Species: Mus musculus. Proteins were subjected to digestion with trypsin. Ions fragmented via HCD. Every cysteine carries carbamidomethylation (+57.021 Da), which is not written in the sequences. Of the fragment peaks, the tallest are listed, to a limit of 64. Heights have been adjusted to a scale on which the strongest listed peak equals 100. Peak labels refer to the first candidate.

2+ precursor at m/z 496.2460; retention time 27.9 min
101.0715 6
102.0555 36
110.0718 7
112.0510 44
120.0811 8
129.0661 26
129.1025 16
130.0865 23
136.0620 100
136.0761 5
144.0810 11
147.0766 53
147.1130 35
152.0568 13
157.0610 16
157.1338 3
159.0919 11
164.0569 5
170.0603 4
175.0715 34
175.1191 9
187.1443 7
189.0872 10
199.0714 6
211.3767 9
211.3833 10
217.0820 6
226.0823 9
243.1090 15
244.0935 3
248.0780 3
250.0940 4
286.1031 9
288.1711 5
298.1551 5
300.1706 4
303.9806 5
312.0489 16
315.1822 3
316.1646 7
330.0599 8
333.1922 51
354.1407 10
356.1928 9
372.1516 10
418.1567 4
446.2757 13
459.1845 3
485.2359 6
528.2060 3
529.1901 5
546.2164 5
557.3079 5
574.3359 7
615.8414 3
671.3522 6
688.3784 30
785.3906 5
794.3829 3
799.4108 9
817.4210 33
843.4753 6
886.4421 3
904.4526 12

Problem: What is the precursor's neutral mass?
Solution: M = (m/z − 1.00728) × 2 = 990.477 Da.

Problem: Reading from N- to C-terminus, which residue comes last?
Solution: Lysine, written K.

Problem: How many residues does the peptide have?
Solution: It has 8 residues.

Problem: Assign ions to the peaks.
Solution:
147.1130,y1
333.1922,y2
446.2757,y3
574.3359,y4
688.3784,y5
817.4210,y6
904.4526,y7
175.0715,b2
418.1567,b4
546.2164,b5
129.1025,y1-H2O
130.0865,y1-NH3
315.1822,y2-H2O
316.1646,y2-NH3
557.3079,y4-NH3
671.3522,y5-NH3
799.4108,y6-H2O
886.4421,y7-H2O
157.0610,b2-H2O
286.1031,b3-H2O
528.2060,b5-H2O
529.1901,b5-NH3
147.0766,a2
189.0872,int(SE-CO)
199.0714,int(SE-H2O)
217.0820,int(SE)
226.0823,int(EN-H2O)
243.1090,int(NQ)
244.0935,int(EN)
300.1706,int(IW)
354.1407,int(ENQ-H2O)
356.1928,int(NQI)
372.1516,int(ENQ)
459.1845,int(SENQ)
485.2359,int(ENQI)
101.0715,Imm-Q
102.0555,Imm-E
159.0919,Imm-W

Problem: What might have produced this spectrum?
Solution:
* SSENQIWK (99%)

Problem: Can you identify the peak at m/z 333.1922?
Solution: Assignment for m/z 333.1922: y2, i.e. the last 2 residues (WK), charge 1+.

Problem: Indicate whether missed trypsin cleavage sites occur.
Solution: No.

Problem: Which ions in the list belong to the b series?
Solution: b2, b4 and b5.